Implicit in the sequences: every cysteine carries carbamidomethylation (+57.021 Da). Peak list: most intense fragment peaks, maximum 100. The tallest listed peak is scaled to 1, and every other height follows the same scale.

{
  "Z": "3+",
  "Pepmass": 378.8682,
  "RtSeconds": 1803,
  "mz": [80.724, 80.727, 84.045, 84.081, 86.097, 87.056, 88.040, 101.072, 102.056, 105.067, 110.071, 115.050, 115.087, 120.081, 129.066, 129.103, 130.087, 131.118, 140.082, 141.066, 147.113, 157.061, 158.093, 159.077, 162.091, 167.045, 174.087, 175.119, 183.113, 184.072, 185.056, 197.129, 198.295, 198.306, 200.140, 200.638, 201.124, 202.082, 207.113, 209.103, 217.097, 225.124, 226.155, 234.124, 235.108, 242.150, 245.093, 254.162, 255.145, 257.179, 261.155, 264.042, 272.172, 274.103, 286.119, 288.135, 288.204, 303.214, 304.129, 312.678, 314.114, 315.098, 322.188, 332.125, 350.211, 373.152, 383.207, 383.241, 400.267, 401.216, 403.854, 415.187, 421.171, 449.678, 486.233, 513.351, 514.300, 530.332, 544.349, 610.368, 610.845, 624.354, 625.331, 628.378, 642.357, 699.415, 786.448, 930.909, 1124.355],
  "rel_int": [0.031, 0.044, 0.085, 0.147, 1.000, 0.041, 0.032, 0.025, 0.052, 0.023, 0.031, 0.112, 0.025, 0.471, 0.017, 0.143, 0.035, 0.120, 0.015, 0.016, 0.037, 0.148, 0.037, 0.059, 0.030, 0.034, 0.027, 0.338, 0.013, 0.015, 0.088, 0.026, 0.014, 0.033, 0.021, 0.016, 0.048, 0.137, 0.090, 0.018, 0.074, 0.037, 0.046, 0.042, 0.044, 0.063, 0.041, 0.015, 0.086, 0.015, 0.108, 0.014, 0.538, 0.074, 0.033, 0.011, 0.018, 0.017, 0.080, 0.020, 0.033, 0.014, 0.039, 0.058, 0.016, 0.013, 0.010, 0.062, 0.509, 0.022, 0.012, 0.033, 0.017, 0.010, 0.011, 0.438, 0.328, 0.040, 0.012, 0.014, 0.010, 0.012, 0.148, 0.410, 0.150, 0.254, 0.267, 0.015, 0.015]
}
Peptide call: SNFSADLPKR
Est. probability: 0.99
Error: -0.1 ppm
Protein match: Putative nadh-ubiquinone oxidoreductase 42 kD subunit (G4VN60)
Protein positions: 405-414
Precursor neutral mass: 1133.583 Da
Order not shown by the fragments: S1-N2
Peak labels: y1 (175.119), y2 (303.214), y3 (400.267), y3²⁺ (200.638), y4 (513.351), y4²⁺ (257.179), y5 (628.378), y6 (699.415), y6²⁺ (350.211), y7 (786.448), b2 (202.082), y1-NH3 (158.093), y3-NH3 (383.241), y5-H2O (610.368), b2-H2O (184.072), b2-NH3 (185.056), b3-NH3 (332.125), a2 (174.087), int. SA-H2O (141.066), int. SA (159.077), int. FS-CO (207.113), int. FS-H2O (217.097), int. PK (226.155), int. FS (235.108), int. SAD (274.103), int. FSAD (421.171), imm. K-NH3 (84.081), imm. L/I (86.097), imm. N (87.056), imm. D (88.040), imm. F (120.081)

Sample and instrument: This sample is of Schistosoma mansoni origin. Conditions of this sample: material: esophageal fragment; time: adult, 45 days after mouse infection. The peptides come from proteins digested with trypsin.